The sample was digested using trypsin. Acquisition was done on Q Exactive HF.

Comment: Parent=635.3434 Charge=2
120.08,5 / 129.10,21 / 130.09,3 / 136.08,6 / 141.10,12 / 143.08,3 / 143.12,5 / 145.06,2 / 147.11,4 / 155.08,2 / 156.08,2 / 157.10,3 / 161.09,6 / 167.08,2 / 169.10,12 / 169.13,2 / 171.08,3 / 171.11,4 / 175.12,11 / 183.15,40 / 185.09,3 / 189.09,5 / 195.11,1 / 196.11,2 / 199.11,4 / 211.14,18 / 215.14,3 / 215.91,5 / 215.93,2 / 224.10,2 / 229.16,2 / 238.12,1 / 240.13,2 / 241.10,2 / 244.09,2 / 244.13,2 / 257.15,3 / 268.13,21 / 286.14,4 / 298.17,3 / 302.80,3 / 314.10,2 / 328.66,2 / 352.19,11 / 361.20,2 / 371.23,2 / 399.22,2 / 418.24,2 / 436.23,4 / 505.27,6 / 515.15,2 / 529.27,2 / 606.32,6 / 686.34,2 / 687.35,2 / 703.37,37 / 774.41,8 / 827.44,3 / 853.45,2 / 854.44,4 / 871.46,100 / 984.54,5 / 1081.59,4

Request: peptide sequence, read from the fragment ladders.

Converting the precursor at m/z 635.3434 (2+) to neutral mass gives 1268.672 Da.

y ladder (C-terminus first), start = water + proton (19.018):
y1 175.12: +156.10 = R
y ion 418.24: +243.12 = tentatively D + K, or G + W, or R + S, order unknown
y ion 505.27: +87.03 = S
y ion 606.32: +101.05 = T
y ion 703.37: +97.05 = P
y ion 774.41: +71.04 = A
y ion 871.46: +97.05 = P
y ion 984.54: +113.08 = L/I
y ion 1081.59: +97.05 = P
End of the y ladder to MH+: 188.09 = tentatively S + T, order unknown

We read the b series from the N-terminus, starting from a proton (1.007):
b2 189.09: +188.08 = tentatively S + T, order unknown
b3 286.14: +97.05 = P
b4 399.22: +113.08 = L/I

That gives (188.08 Da)PLPAPTS(243.12 Da)R; these steps do not settle the rest. L stands for leucine or isoleucine, which have the same mass.

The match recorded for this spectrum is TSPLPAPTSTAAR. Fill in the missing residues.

- TS: calculated 188.080, observed 188.08
- TAA: calculated 243.122, observed 243.12
The whole peptide comes to 1268.672 Da, against 1268.672 measured.

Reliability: confident
Annotated peaks: 141.10: internal-PA-28, 143.08: internal-AA, 157.10: internal-SP-28, 161.09: a2, 167.08: internal-SP-18, 169.10: internal-PA, 171.08: b2-18, 171.11: internal-PT-28, 175.12: y1, 183.15: internal-PL-28, 185.09: internal-SP, 189.09: b2, 199.11: internal-PT, 211.14: internal-PL, 244.13: internal-TAA, 268.13: b3-18, 286.14: b3, 298.17: internal-SPL, 352.19: y7^2, 371.23: a4, 399.22: b4, 418.24: y4, 436.23: y9^2, 505.27: y5, 606.32: y6, 686.34: y7-17, 703.37: y7, 774.41: y8, 853.45: y9-18, 854.44: y9-17, 871.46: y9, 984.54: y10, 1081.59: y11